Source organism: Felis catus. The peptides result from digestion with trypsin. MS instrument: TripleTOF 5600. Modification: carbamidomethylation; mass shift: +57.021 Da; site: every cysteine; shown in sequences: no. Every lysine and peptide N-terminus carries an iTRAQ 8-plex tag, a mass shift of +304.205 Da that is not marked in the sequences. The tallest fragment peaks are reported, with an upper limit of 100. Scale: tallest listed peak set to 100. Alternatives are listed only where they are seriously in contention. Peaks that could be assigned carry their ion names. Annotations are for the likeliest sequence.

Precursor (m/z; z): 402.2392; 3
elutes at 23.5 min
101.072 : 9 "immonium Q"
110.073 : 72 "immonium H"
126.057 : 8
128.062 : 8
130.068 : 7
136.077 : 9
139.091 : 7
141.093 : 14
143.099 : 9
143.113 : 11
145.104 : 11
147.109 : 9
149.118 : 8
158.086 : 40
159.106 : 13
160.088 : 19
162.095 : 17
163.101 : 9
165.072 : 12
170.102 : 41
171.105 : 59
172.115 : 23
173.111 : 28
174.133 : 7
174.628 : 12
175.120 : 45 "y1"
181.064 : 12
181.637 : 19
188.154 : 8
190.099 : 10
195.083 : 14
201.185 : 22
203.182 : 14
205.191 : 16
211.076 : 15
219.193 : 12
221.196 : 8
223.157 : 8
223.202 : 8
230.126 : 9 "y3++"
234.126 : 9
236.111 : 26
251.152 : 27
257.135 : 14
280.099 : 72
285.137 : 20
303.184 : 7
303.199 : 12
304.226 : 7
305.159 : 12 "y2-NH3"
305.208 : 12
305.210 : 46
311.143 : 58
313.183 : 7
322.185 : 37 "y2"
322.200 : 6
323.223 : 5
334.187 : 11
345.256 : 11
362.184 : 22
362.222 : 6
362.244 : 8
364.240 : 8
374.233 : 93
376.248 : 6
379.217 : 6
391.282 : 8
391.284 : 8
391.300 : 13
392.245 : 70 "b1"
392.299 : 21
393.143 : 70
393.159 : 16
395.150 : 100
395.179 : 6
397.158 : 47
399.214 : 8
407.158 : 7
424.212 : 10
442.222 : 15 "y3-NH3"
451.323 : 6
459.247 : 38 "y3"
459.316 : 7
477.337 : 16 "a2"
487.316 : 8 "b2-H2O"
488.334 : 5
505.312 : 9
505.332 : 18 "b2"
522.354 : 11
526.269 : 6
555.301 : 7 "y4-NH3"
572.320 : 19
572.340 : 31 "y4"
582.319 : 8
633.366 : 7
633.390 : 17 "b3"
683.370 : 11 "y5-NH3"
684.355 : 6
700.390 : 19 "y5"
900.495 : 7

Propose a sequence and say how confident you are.
SLQLHFR
Certainty: 99%
Could also be: none

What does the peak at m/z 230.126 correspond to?
The m/z 230.126 peak is y3++, meaning the last 3 residues (HFR), charge 2+.